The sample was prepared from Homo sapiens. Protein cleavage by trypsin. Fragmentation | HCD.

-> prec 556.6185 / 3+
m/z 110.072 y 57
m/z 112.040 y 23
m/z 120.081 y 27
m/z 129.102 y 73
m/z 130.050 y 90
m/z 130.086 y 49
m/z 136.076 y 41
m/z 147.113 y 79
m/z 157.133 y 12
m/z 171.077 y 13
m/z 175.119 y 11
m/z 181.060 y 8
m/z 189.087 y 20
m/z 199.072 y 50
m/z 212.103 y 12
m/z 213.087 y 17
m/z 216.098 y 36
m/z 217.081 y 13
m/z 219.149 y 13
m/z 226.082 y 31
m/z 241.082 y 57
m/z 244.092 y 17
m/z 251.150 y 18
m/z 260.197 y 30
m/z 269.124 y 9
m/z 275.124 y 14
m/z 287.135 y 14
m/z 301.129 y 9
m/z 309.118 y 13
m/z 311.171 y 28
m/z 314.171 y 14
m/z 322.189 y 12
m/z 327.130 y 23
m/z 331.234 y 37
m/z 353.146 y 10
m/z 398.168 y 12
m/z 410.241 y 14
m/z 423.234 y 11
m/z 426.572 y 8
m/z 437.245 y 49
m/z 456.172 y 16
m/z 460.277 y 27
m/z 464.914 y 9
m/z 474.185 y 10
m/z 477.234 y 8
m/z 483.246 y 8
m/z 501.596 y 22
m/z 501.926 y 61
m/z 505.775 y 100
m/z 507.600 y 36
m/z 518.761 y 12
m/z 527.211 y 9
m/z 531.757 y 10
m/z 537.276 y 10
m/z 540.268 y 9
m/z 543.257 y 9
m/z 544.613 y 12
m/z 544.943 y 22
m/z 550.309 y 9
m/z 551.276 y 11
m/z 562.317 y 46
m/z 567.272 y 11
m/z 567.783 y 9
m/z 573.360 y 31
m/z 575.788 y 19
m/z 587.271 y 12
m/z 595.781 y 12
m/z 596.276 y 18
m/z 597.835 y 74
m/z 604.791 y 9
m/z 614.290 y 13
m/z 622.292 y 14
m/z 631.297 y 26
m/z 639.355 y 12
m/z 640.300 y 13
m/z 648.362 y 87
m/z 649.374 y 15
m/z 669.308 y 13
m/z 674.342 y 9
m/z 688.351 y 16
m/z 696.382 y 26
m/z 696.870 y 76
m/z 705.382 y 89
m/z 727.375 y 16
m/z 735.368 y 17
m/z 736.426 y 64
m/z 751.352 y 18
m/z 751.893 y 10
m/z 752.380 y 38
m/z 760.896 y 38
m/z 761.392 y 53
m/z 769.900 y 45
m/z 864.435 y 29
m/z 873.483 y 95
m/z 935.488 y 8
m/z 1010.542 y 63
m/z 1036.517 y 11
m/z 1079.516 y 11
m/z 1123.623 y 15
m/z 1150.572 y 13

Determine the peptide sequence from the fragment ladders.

The 3+ precursor ion, m/z 556.6185, has neutral mass 1666.834 Da.

y ladder as read from the C-terminus, with water plus a proton (19.018) as the base:
y1 147.113: +128.095 = K
y2 260.197: +113.084 = L/I
y3 331.234: +71.037 = A
y4 460.277: +129.043 = E
y5 573.360: +113.083 = L/I
y6 736.426: +163.066 = Y
y7 873.483: +137.057 = H
y8 1010.542: +137.059 = H
y9 1123.623: +113.081 = L/I
The whole peptide (MH+) lies 544.22 above the last y ion, matching a stretch of undetermined residues

b ladder as read from the N-terminus, with a proton (1.007) as the base:
b1 130.050: +129.043 = maybe E
b? 474.185: +344.135 = a stretch of undetermined residues

The complement of y 1123.623 lies 71.04 from b 474.185: A

Partial sequence: <129.043><344.135>ALHHYLEALK. L is written for L/I.

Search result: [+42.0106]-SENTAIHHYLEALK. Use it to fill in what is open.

129.043 = [+42.0106]-S (calculated 129.043)
344.135 = ENT (calculated 344.133)
Whole peptide: calculated 1666.831 Da, measured 1666.834.

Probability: 99%
Identified fragments: {"110.072": "immonium H", "129.102": "y1-18", "130.050": "b1", "130.086": "y1-17", "136.076": "immonium Y", "147.113": "y1", "216.098": "int NT", "226.082": "int EN-18", "241.082": "b2-18", "244.092": "int EN", "251.150": "int IH", "260.197": "y2", "269.124": "int NTA-18", "275.124": "int HH", "287.135": "int NTA", "301.129": "int HY", "314.171": "int LEA", "322.189": "int AIH", "331.234": "y3", "423.234": "int TAIH", "437.245": "y7^2", "456.172": "b4-18", "460.277": "y4", "474.185": "b4", "477.234": "int YLEA", "505.775": "y8^2", "527.211": "b5-18", "543.257": "int HYLE", "551.276": "int IHHY", "562.317": "y9^2", "573.360": "y5", "595.781": "b10-18^2", "596.276": "b10-17^2", "597.835": "y10^2", "604.791": "b10^2", "639.355": "y11-18^2", "640.300": "b6-18", "648.362": "y11^2", "669.308": "b11^2", "696.382": "y12-18^2", "696.870": "y12-17^2", "705.382": "y12^2", "736.426": "y6", "760.896": "y13-18^2", "761.392": "y13-17^2", "769.900": "y13^2", "873.483": "y7", "1010.542": "y8", "1123.623": "y9"}